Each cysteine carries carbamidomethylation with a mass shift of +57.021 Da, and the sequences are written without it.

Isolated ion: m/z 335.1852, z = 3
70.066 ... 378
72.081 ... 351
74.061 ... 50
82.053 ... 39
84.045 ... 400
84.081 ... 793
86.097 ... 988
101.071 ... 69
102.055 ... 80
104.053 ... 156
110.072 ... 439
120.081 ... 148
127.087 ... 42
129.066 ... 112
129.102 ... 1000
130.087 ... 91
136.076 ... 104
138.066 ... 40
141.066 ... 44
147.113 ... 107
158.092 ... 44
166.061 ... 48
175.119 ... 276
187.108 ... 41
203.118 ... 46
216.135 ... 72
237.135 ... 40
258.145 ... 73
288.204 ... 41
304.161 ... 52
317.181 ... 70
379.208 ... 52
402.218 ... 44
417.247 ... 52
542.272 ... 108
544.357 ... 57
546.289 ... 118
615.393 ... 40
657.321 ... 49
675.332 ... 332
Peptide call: LSKEEIER
How sure: 90%
Modified residues: none | Formula: C42H74N12O16 | Monoisotopic mass: 1002.5346 Da | Order not shown by the fragments: L1-S2
Fragment ions:
y1: 175.119
y2: 304.161
y3: 417.247
y4: 546.289
y5: 675.332
y6++: 402.218
y1-NH3: 158.092
y5-H2O: 657.321
imm(E-H2O): 84.045
imm(K-NH3): 84.081
imm(L/I): 86.097
imm(E): 102.055

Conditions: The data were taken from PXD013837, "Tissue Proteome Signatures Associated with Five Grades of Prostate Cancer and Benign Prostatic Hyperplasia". The sample was prepared from Homo sapiens. Sample details: material: prostate tissue; clinical group: benign prostatic hyperplasia. Proteins were subjected to digestion with trypsin. Instrument used: Q Exactive. Fragmentation used: HCD.